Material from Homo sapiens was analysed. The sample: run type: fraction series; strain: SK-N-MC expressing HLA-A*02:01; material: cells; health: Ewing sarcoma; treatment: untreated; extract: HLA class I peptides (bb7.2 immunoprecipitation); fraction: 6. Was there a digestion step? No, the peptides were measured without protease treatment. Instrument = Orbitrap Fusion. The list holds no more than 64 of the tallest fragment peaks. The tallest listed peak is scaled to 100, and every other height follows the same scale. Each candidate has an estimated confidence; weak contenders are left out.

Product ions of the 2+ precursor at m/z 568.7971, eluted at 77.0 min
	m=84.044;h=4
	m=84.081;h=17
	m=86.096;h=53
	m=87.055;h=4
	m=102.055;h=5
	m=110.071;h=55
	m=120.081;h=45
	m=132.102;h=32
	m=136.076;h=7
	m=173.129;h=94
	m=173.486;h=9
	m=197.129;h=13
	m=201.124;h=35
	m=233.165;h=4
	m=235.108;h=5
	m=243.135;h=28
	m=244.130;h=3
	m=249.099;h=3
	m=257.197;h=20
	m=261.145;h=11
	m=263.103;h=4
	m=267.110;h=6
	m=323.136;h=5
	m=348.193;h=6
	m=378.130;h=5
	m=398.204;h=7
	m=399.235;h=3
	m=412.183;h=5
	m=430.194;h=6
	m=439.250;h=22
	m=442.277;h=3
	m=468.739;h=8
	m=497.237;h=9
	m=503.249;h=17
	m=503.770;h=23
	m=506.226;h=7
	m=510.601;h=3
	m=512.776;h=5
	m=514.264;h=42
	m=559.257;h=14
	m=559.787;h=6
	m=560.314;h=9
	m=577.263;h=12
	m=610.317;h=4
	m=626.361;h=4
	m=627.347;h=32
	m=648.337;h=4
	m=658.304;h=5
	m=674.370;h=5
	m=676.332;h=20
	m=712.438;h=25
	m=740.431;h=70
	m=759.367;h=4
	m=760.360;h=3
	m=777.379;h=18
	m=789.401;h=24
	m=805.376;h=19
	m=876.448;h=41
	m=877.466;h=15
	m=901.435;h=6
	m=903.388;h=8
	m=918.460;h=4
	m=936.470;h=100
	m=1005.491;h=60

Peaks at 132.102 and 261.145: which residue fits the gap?
With a residue mass of 129.043, glutamate (E) matches the gap of 129.043.

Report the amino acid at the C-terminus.
Leucine or isoleucine, symbol L/I.

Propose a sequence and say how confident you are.
SLFDDKAVEI
Assignment confidence: 99%

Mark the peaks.
84.044 -> E-H2O immonium | 84.081 -> K-NH3 immonium | 86.096 -> L/I immonium | 102.055 -> E immonium | 120.081 -> F immonium | 132.102 -> y_1 | 173.129 -> a_2 | 201.124 -> b_2 | 235.108 -> internal FD-CO | 243.135 -> y_2-H2O | 244.130 -> internal DK | 261.145 -> y_2 | 263.103 -> internal FD | 348.193 -> b_3 | 378.130 -> internal FDD | 430.194 -> internal DDKA | 468.739 -> y_8^2 | 503.249 -> b_9^2 | 506.226 -> internal FDDK | 559.787 -> precursor-H2O^2 | 674.370 -> y_6 | 759.367 -> b_7-H2O | 760.360 -> b_7-NH3 | 777.379 -> b_7 | 789.401 -> y_7 | 876.448 -> b_8 | 918.460 -> y_8-H2O | 936.470 -> y_8 | 1005.491 -> b_9

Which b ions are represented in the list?
b2, b3, b7, b8 and b9.